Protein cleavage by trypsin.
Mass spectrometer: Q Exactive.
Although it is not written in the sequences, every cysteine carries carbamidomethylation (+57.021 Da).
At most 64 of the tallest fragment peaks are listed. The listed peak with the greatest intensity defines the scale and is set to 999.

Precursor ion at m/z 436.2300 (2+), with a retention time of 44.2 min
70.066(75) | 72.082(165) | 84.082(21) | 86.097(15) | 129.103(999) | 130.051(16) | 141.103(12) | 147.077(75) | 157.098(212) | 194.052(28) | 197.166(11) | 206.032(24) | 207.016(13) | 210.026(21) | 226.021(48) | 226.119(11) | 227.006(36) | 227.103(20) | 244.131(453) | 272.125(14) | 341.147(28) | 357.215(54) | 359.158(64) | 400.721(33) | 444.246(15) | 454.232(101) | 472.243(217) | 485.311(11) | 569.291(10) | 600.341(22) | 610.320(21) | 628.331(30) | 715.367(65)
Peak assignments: y1 +Q at 147.077, y2 +P at 244.131, y3 +L at 357.215, y4 +K at 485.311, y5 +D at 600.341, y6 +D at 715.367, b2 +GV at 157.098, b3 +D at 272.125, b6 +DKL at 628.331, y1-NH3 at 130.051, y2-H2O at 226.119, y2-NH3 at 227.103, b6-H2O at 610.320, a2 at 129.103, int(DDK) at 359.158, int(DDKL) at 472.243, immonium P at 70.066, immonium V at 72.082, immonium K-NH3 at 84.082, immonium L/I at 86.097
Top candidate: GVDDKLPQ (almost certain)
Modifications: none | Formula: C37H62N10O14 | Calculated monoisotopic mass: 870.4447 Da | Share of listed intensity explained: 87% | Bonds covered: 6 of 7 | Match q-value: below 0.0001